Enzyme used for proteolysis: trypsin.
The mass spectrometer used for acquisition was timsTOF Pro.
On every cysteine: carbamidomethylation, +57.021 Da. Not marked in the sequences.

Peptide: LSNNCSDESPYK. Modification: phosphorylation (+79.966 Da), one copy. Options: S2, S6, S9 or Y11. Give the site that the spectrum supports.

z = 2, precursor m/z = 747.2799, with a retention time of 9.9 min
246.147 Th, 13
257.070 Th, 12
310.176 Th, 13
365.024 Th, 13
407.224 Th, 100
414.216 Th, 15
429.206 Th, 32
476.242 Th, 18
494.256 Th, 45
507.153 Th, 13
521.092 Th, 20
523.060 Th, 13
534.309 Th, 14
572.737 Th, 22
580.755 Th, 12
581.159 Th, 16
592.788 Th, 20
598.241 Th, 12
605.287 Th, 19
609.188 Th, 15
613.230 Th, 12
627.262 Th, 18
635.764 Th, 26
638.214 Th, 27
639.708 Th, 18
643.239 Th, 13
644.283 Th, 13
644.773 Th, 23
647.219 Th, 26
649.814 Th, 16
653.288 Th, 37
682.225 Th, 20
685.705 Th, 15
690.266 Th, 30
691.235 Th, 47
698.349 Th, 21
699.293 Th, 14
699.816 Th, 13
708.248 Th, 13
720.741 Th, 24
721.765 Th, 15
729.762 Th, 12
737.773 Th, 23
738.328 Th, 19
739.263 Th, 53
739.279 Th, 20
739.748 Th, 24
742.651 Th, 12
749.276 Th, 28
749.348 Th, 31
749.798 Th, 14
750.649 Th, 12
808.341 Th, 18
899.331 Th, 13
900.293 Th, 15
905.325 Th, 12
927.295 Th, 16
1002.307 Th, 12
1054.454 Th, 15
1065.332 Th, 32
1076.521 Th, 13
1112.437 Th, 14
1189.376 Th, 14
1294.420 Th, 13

The ion evidence from y4+ at 494.256 and y6+ at 738.328 matches a modified S6 and not a modification on S9. Evidence: b4+ at 429.206, y10++ at 647.219 and y8+ at 1065.332. Fits S6. Does not fit S2. The signal assigned to y3+ at 407.224, y4+ at 494.256 and y6+ at 738.328 is compatible with S6 and not with Y11. The residue carrying it is S6: LSNNCS[Phospho]DESPYK.

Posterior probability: 95%
Identified fragments:
- 310.18: y2+
- 407.22: y3+
- 429.21: b4+
- 476.24: y4-H2O+
- 494.26: y4+
- 598.24: y10-H3PO4++
- 605.29: y5-H2O+
- 638.21: y10-H2O++
- 647.22: y10++
- 682.23: y11-NH3++
- 738.33: y6+
- 905.33: y7+
- 1065.33: y8+